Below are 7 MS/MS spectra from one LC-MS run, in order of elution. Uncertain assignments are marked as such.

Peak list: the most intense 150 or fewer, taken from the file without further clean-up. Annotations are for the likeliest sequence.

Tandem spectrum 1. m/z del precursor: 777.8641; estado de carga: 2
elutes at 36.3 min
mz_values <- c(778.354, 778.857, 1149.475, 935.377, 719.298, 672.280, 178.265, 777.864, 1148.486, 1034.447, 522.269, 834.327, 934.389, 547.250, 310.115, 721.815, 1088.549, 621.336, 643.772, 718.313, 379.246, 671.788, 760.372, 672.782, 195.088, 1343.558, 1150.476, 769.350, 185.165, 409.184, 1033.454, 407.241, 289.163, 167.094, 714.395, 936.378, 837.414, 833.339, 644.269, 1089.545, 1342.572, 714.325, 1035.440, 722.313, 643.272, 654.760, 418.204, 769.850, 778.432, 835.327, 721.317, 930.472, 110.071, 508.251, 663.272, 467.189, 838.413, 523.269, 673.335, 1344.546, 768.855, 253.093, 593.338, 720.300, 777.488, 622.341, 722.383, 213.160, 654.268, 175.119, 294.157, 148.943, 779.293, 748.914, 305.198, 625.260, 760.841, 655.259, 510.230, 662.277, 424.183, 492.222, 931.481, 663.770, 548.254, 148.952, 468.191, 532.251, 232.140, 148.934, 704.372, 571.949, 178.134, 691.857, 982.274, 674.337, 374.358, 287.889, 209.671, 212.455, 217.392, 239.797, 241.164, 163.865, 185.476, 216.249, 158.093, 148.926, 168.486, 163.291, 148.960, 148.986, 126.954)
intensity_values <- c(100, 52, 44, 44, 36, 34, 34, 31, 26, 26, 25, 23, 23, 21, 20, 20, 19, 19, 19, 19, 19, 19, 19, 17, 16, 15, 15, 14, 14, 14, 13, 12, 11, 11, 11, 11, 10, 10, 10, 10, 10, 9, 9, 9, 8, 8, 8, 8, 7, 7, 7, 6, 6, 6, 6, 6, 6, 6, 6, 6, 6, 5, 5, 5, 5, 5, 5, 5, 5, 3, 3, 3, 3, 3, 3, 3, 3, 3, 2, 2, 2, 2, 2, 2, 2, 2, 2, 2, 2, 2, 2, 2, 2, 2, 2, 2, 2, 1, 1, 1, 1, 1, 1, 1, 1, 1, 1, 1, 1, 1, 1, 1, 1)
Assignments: y1 +R = 175.119, y2 +G = 232.140, y3 +G = 289.163, y4 +E = 418.204, y5 +E = 547.250, y7 +GN = 718.313, y8 +N(+0.98) = 833.339, y9 +T = 934.389, y10 +V = 1033.454, y11 +D = 1148.486, y12²⁺ +H = 643.272, y13 +G = 1342.572, y13²⁺ = 671.788, y14²⁺ +V = 721.317, b2 +IV = 213.160, b4 +GH = 407.241, b5 +D = 522.269, b6 +V = 621.336, b7 +T = 722.383, b8 +N(+0.98) = 837.414, y1-NH3 = 158.093, y13-NH3²⁺ = 663.272, b7-H2O = 704.372, a2 = 185.165, a4 = 379.246, a6 = 593.338, precursor-H2O²⁺ = 768.855, precursor-NH3²⁺ = 769.350, precursor²⁺ = 777.864, internal-VGH = 294.157, internal-GHD = 310.115, internal-VGHD = 409.184, imm. H = 110.071, b5 M+1 = 523.269, y5 M+1 = 548.254, b6 M+1 = 622.341, y13-NH3²⁺ M+1 = 663.770, precursor-NH3²⁺ M+1 = 769.850, b8 M+1 = 838.413
Putative peptide: IVGHDVTN(+0.98)GNEEGGR
Probability: 60%
Next best: IVGHDVTNGN(+0.98)EEGGR (40%)
The site of the modification is ambiguous.

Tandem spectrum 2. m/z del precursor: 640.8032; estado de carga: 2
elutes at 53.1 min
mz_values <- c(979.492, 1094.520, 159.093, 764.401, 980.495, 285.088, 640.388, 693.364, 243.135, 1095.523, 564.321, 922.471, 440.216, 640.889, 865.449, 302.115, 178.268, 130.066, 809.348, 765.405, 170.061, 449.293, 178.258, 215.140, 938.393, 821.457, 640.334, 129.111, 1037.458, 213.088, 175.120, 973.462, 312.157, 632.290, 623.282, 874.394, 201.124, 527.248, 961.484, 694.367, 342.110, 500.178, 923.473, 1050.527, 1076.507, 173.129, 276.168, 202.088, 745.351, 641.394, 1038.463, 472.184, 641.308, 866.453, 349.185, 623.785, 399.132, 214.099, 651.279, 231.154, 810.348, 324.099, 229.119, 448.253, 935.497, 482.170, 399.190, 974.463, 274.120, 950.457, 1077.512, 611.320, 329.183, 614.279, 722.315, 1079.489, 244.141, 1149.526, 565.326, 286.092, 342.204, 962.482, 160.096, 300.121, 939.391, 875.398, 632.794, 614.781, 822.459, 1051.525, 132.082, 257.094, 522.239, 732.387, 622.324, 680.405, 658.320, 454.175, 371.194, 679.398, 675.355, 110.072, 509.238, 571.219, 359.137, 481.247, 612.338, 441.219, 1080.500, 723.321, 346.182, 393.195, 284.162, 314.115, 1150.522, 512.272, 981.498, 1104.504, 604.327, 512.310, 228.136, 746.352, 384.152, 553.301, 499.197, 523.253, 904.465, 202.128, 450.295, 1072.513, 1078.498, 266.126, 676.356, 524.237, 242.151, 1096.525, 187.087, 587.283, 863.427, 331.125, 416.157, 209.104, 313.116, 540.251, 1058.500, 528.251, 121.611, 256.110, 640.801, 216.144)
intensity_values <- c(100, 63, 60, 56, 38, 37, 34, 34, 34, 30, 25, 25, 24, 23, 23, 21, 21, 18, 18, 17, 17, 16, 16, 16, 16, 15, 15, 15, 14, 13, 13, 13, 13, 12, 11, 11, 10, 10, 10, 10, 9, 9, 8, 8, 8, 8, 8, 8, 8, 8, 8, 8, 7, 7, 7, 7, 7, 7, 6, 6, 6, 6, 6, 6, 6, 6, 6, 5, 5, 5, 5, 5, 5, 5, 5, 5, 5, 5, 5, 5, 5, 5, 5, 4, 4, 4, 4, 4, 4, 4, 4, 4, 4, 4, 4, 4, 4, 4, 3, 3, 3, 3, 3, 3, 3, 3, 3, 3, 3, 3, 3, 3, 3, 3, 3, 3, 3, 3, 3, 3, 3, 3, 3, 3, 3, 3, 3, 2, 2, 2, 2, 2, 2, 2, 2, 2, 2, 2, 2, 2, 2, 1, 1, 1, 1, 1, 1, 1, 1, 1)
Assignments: y1 +R = 175.120, y3 +AM(+15.99) = 393.195, y4 +E = 522.239, y5 +E = 651.279, y6 +A = 722.315, y7 +S = 809.348, y8 +E = 938.393, y9 +V = 1037.458, b2 +LE = 243.135, b3 +V = 342.204, y5-CH4SO = 587.283, y6-CH4SO = 658.320, y7-CH4SO = 745.351, y8-CH4SO = 874.394, y9-CH4SO = 973.462, a2 = 215.140, a2 M+1 = 216.144, b2 M+1 = 244.141, y6 M+1 = 723.321, y7-CH4SO M+1 = 746.352, y7 M+1 = 810.348, y8-CH4SO M+1 = 875.398, y8 M+1 = 939.391, y9-CH4SO M+1 = 974.463, y9 M+1 = 1038.463
Putative peptide: LEVESAEEAM(+15.99)R as its M+1 isotope
Probability: 90%
Next best: none

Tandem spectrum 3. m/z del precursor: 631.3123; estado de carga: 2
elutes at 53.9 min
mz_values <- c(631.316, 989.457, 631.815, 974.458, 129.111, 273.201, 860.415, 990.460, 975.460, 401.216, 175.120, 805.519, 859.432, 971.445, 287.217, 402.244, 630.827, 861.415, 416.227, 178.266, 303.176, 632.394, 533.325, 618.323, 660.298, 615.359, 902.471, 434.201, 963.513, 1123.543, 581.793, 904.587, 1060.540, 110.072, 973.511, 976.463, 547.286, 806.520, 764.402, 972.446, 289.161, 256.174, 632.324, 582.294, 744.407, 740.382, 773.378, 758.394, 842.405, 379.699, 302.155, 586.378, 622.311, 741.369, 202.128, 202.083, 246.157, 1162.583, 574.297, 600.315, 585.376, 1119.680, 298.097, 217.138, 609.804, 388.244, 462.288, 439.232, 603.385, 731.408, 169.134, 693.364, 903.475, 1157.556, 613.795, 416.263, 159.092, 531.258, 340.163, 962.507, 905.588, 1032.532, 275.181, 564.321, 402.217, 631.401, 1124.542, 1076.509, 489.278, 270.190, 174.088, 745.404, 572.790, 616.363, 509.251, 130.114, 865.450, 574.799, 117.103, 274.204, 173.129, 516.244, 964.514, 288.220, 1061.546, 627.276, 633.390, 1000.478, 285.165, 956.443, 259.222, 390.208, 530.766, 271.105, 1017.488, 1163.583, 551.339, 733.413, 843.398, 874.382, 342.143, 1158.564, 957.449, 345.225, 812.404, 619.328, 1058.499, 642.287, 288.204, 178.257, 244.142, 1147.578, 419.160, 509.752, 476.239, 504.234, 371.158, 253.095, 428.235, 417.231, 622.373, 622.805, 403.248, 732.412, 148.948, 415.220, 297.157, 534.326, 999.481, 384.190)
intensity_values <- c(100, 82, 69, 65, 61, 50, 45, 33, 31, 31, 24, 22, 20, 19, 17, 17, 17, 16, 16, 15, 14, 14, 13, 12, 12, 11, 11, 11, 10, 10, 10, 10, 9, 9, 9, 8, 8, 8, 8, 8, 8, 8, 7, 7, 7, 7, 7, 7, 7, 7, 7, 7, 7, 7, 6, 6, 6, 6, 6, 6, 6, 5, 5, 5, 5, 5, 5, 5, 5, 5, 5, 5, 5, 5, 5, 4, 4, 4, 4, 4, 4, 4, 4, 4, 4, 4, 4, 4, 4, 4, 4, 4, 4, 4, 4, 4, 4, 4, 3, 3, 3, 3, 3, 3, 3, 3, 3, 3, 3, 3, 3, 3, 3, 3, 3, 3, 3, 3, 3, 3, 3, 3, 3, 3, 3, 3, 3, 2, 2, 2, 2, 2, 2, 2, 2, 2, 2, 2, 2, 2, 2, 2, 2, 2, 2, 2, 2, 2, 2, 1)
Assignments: y1 +R = 175.120, y4 +GSD = 434.201, y5 +I = 547.286, y6 +A = 618.323, y7 +L = 731.408, y9 +GN = 902.471, y10 +A = 973.511, y11 +S = 1060.540, y12 +S = 1147.578, y12²⁺ = 574.297, b2 +NS = 202.083, y6-H2O = 600.315, b3-H2O = 271.105, b4-H2O = 342.143, b7-NH3 = 627.276, a2 = 174.088, precursor-H2O²⁺ = 622.311, precursor²⁺ = 631.316, y12²⁺ M+1 = 574.799, y6 M+1 = 619.328, precursor²⁺ M+1 = 631.815, y7 M+1 = 732.412, y9 M+1 = 903.475, y11 M+1 = 1061.546
Putative peptide: NSSAGNLAIGSDR
Probability: 90%
Next best: none

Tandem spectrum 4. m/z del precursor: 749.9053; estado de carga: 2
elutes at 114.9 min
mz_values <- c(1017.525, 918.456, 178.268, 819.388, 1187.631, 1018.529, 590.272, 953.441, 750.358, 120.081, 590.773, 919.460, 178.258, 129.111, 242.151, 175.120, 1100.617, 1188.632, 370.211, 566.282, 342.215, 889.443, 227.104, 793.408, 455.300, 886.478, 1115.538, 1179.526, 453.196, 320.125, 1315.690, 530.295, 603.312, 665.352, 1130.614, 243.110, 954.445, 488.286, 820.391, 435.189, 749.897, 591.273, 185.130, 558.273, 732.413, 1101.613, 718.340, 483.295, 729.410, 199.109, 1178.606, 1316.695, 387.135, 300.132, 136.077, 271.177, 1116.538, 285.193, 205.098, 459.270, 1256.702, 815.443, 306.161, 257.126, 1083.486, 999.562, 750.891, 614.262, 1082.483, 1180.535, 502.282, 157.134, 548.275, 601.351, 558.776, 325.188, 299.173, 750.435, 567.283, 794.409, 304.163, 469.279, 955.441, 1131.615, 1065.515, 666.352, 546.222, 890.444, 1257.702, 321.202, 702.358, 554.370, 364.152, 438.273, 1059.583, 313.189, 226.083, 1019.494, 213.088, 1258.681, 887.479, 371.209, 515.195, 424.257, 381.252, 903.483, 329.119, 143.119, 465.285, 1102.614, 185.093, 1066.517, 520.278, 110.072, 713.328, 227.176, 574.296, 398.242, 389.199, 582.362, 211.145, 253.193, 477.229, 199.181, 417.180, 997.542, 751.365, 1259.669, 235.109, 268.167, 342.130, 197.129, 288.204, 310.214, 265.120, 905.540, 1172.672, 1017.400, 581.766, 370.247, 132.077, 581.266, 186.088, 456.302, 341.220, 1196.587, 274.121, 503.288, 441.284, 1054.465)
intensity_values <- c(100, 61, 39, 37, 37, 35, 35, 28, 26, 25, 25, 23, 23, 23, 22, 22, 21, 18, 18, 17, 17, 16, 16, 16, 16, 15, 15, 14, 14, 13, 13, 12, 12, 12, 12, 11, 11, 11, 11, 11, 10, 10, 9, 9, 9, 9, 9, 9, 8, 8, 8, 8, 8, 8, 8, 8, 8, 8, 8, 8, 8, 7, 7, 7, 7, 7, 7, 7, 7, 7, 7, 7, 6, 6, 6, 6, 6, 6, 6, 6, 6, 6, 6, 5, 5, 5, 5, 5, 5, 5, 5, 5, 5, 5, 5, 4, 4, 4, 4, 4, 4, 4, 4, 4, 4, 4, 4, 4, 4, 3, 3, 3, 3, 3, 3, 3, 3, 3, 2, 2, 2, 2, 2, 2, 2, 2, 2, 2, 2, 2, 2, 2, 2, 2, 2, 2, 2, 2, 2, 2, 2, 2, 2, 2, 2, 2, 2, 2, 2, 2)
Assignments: y1 +R = 175.120, y2 +L = 288.204, y5 +GGG = 459.270, y6 +N(+0.98) = 574.296, y7 +Q = 702.358, y8 +I = 815.443, y9 +A = 886.478, y10 +I = 999.562, y11 +T = 1100.617, y13 +GV = 1256.702, b2 +NQ = 243.110, b3 +G = 300.132, y2-NH3 = 271.177, b2-NH3 = 226.083, y9 M+1 = 887.479, y11 M+1 = 1101.613, y11 M+2 = 1102.614, y13 M+1 = 1257.702
Putative peptide: NQGVTIAIQN(+0.98)GGGLR
Probability: 90%
Next best: none

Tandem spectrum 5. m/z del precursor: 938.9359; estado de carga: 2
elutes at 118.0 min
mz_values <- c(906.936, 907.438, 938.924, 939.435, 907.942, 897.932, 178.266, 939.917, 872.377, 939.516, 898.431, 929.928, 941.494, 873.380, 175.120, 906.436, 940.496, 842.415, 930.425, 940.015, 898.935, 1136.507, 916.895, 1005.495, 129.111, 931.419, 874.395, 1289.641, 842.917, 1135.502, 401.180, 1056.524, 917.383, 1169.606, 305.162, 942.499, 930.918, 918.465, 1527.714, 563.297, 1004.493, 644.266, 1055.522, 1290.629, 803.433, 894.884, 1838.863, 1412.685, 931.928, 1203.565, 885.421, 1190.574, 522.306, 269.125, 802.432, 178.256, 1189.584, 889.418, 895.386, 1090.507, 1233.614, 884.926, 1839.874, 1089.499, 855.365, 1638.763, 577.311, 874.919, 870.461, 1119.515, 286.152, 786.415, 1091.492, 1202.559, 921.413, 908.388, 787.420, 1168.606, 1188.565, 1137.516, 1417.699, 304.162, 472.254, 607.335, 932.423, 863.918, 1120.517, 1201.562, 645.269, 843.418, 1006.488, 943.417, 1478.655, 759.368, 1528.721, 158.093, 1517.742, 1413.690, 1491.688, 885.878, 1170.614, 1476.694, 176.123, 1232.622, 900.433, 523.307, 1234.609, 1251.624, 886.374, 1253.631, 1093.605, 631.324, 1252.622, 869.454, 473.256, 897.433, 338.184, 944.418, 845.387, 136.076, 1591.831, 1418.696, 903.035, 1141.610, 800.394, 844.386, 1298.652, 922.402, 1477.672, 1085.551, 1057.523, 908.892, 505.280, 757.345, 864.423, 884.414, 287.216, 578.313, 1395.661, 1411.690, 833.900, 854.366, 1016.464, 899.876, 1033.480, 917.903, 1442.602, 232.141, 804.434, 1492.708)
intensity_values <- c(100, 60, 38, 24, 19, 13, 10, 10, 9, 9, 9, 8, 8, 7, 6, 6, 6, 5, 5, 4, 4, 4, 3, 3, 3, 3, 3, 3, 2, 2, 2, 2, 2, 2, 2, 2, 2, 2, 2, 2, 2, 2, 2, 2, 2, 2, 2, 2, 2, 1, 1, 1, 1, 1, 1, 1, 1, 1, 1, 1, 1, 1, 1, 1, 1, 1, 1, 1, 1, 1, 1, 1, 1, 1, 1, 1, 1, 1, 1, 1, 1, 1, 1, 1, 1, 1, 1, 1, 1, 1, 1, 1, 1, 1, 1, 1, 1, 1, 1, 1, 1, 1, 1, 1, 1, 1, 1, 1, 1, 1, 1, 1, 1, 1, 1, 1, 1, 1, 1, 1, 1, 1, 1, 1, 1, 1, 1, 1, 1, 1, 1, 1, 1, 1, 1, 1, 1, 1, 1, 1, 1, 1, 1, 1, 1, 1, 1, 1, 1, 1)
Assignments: y1 +R = 175.120, y4 +SLF = 522.306, y6 +YT = 786.415, y8 +AM(+15.99) = 1004.493, y9 +D = 1119.515, b2 +ER = 286.152, b3 +D = 401.180, b5 +NE = 644.266, b6 +I = 757.345, b7 +D = 872.377, b8 +A = 943.417, y1-NH3 = 158.093, y2-NH3 = 305.162, y4-NH3 = 505.280, y7-CH4SO = 869.454, y8-CH4SO = 940.496, y9-CH4SO = 1055.522, y10-CH4SO = 1168.606, y12-CH4SO = 1411.690, b2-NH3 = 269.125, b7-H2O = 854.366, a7 = 844.386, precursor-CH4SO²⁺ = 906.436, precursor-NH3²⁺ = 929.928, imm. Y = 136.076, y1 M+1 = 176.123, y4 M+1 = 523.307, b5 M+1 = 645.269, y6 M+1 = 787.420, a7 M+1 = 845.387, b7-H2O M+1 = 855.365, y7-CH4SO M+1 = 870.461, b7 M+1 = 873.380, precursor-CH4SO²⁺ M+1 = 906.936, precursor-CH4SO²⁺ M+2 = 907.438, precursor-CH4SO²⁺ M+3 = 907.942, precursor-NH3²⁺ M+1 = 930.425, precursor-NH3²⁺ M+2 = 930.918, precursor-NH3²⁺ M+3 = 931.419, y8-CH4SO M+1 = 941.494, y8-CH4SO M+2 = 942.499, b8 M+1 = 944.418, y8 M+1 = 1005.495, y9-CH4SO M+1 = 1056.524, y9-CH4SO M+2 = 1057.523, y9 M+1 = 1120.517, y10-CH4SO M+1 = 1169.606, y10-CH4SO M+2 = 1170.614, y12-CH4SO M+1 = 1412.685, y12-CH4SO M+2 = 1413.690
Putative peptide: ERDNEIDAM(+15.99)YTSLFR as its M+1 isotope
Probability: 98%
Next best: none

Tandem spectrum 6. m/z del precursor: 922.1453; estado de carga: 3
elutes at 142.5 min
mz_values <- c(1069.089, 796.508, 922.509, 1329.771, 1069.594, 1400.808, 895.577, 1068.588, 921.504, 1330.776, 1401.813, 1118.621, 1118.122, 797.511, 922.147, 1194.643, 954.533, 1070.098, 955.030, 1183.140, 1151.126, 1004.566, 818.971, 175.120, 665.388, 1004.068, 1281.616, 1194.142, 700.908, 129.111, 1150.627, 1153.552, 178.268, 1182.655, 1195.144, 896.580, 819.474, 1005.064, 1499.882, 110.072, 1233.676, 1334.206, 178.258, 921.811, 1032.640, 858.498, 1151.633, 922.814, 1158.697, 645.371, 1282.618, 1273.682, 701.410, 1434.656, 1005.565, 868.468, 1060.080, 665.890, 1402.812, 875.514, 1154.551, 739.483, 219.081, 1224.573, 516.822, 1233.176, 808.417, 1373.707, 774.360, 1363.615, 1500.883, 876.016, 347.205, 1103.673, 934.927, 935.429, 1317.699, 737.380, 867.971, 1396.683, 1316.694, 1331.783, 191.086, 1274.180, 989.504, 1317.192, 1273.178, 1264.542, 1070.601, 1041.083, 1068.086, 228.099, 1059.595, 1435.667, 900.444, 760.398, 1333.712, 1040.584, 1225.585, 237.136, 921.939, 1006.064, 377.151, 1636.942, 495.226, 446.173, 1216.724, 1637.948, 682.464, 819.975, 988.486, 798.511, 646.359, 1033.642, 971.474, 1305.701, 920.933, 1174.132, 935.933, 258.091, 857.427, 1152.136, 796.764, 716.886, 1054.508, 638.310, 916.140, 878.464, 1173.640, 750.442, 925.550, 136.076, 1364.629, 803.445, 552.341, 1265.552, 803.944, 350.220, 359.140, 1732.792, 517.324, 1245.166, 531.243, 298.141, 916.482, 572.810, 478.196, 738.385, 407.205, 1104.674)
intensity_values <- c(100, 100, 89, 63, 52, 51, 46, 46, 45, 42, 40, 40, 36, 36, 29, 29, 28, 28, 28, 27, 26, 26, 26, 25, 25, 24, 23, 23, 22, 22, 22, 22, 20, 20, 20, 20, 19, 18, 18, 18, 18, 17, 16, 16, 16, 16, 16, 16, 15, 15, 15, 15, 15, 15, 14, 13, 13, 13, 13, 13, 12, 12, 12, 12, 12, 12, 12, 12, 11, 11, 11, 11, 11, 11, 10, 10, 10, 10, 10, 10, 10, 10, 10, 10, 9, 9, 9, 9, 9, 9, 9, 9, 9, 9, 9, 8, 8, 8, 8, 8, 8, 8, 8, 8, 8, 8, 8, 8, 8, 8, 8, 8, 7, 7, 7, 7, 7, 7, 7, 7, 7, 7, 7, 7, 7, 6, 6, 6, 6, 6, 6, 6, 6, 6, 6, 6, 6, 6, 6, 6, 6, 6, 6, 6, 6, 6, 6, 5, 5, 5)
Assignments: y1 +R = 175.120, y6 = 682.464, y7 +G = 739.483, y8 +G = 796.508, y9 +V = 895.577, y10 +H = 1032.640, y10²⁺ = 516.822, y11 +A = 1103.673, y11²⁺ = 552.341, y13 +PE = 1329.771, y13²⁺ = 665.388, y14 +A = 1400.808, y14²⁺ = 700.908, y15 +V = 1499.882, y15²⁺ = 750.442, y16 +H = 1636.942, y16²⁺ = 818.971, y17²⁺ +L = 875.514, y20²⁺ +AC(+57.02)V = 1040.584, y21²⁺ +G = 1069.089, y22²⁺ +Y = 1150.627, y23²⁺ +S = 1194.142, y25²⁺ +GT = 1273.178, y26²⁺ +S = 1316.694, b2 +MS = 219.081, b4 +GT = 377.151, b12 = 1264.542, b13 +V = 1363.615, b14 +A = 1434.656, b18²⁺ = 934.927, y21-H2O²⁺ = 1060.080, b3-H2O = 258.091, b4-H2O = 359.140, b5-H2O = 446.173, a2 = 191.086, precursor-NH3³⁺ = 916.140, precursor³⁺ = 921.811, internal-HV = 237.136, internal-APE = 298.141, internal-VLH = 350.220, imm. H = 110.072, imm. Y = 136.076, y10²⁺ M+1 = 517.324, y13²⁺ M+1 = 665.890, y14²⁺ M+1 = 701.410, y8 M+1 = 797.511, y8 M+2 = 798.511, y16²⁺ M+1 = 819.474, y16²⁺ M+2 = 819.975, y17²⁺ M+1 = 876.016, y9 M+1 = 896.580, precursor-NH3³⁺ M+1 = 916.482, precursor³⁺ M+1 = 922.147, b18²⁺ M+1 = 935.429, b18²⁺ M+2 = 935.933, y10 M+1 = 1033.642, y20²⁺ M+1 = 1041.083, y21²⁺ M+1 = 1069.594, y21²⁺ M+2 = 1070.098, y21²⁺ M+3 = 1070.601, y11 M+1 = 1104.674, y22²⁺ M+1 = 1151.126, y22²⁺ M+2 = 1151.633, y22²⁺ M+3 = 1152.136, y23²⁺ M+1 = 1194.643, y23²⁺ M+2 = 1195.144, b12 M+1 = 1265.552, y25²⁺ M+1 = 1273.682, y25²⁺ M+2 = 1274.180, y26²⁺ M+1 = 1317.192, y26²⁺ M+2 = 1317.699, y13 M+1 = 1330.776, y13 M+2 = 1331.783, b13 M+1 = 1364.629, y14 M+1 = 1401.813, y14 M+2 = 1402.812, b14 M+1 = 1435.667, y15 M+1 = 1500.883, y16 M+1 = 1637.948
Putative peptide: MSGTSYGAC(+57.02)VLHVAPEAHVGGPLALLR as its M+1 isotope
Probability: 99%
Next best: none

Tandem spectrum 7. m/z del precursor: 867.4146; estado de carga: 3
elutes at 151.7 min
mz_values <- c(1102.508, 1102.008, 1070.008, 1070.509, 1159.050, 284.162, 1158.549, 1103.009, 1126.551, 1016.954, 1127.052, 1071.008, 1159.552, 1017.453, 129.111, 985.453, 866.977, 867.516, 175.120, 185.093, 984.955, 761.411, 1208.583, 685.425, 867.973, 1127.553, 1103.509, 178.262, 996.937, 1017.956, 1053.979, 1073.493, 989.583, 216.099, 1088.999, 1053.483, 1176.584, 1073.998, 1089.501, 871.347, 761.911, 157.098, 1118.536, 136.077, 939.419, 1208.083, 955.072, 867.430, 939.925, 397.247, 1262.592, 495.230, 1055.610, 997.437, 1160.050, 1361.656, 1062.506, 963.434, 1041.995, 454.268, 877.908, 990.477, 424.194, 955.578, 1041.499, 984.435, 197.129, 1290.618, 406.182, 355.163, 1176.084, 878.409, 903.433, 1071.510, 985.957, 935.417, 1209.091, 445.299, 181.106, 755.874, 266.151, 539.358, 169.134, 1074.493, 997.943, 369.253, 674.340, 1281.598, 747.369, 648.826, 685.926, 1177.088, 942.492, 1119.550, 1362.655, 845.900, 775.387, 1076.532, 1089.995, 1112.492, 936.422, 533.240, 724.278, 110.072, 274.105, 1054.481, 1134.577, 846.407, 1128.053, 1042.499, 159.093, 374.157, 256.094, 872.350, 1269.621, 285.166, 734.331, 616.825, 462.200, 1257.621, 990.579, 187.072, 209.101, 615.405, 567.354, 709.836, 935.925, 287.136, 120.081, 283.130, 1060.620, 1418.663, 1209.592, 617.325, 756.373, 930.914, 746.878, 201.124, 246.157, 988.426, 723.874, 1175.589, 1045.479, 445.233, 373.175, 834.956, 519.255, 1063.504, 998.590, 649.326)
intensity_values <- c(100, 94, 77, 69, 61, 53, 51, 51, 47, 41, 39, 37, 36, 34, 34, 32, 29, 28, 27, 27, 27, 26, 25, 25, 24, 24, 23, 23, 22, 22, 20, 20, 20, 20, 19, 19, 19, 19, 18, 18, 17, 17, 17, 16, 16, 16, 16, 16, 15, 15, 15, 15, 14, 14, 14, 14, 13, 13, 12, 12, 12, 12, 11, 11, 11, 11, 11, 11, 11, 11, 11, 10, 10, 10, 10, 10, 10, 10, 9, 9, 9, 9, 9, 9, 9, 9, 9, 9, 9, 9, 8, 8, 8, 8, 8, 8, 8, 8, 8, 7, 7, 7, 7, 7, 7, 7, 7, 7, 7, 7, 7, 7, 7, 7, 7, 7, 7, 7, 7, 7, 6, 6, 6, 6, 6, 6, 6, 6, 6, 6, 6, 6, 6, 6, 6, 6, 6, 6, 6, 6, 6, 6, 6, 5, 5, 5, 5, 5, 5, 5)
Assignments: y1 +R = 175.120, y2 +A = 246.157, y11²⁺ = 648.826, y13²⁺ +VD = 755.874, y15²⁺ +ED = 877.908, y16²⁺ +D = 935.417, y17²⁺ +Y = 1016.954, y18²⁺ +I = 1073.493, y19²⁺ +G = 1102.008, y20²⁺ +L = 1158.549, y21²⁺ +V = 1208.083, b2 +SP = 185.093, b3 +V = 284.162, b4 +L = 397.247, b5 +G = 454.268, b6 +I = 567.354, y11-CH4SO²⁺ = 616.825, y13-CH4SO²⁺ = 723.874, y17-CH4SO²⁺ = 984.955, y18-CH4SO²⁺ = 1041.499, y19-CH4SO²⁺ = 1070.008, y20-CH4SO²⁺ = 1126.551, y21-CH4SO²⁺ = 1176.084, b3-H2O = 266.151, a2 = 157.098, a4 = 369.253, a6 = 539.358, imm. F = 120.081, imm. Y = 136.077, b3 M+1 = 285.166, y11-CH4SO²⁺ M+1 = 617.325, y11²⁺ M+1 = 649.326, y13²⁺ M+1 = 756.373, y15²⁺ M+1 = 878.409, y16²⁺ M+1 = 935.925, y16²⁺ M+2 = 936.422, y17-CH4SO²⁺ M+1 = 985.453, y17-CH4SO²⁺ M+2 = 985.957, y17²⁺ M+1 = 1017.453, y17²⁺ M+2 = 1017.956, y18-CH4SO²⁺ M+1 = 1041.995, y18-CH4SO²⁺ M+2 = 1042.499, y19-CH4SO²⁺ M+1 = 1070.509, y19-CH4SO²⁺ M+2 = 1071.008, y19-CH4SO²⁺ M+3 = 1071.510, y18²⁺ M+1 = 1073.998, y18²⁺ M+2 = 1074.493, y19²⁺ M+1 = 1102.508, y19²⁺ M+2 = 1103.009, y19²⁺ M+3 = 1103.509, y20-CH4SO²⁺ M+1 = 1127.052, y20-CH4SO²⁺ M+2 = 1127.553, y20-CH4SO²⁺ M+3 = 1128.053, y20²⁺ M+1 = 1159.050, y20²⁺ M+2 = 1159.552, y20²⁺ M+3 = 1160.050, y21-CH4SO²⁺ M+1 = 1176.584, y21-CH4SO²⁺ M+2 = 1177.088, y21²⁺ M+1 = 1208.583, y21²⁺ M+2 = 1209.091, y21²⁺ M+3 = 1209.592
Putative peptide: SPVLGIYDEDVDRESAFEM(+15.99)LAAR as its M+1 isotope
Probability: 90%
Next best: none

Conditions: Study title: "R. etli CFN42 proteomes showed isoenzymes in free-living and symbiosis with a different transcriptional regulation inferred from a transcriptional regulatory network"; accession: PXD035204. Organism of origin: Rhizobium etli CFN 42. Sample conditions: strain: CFN42; material: bacteroids from root nodules; setting: symbiosis with Phaseolus vulgaris; time: 18 days post-inoculation. Protease for the digest: trypsin. Fragmentation: HCD; instrument: LTQ.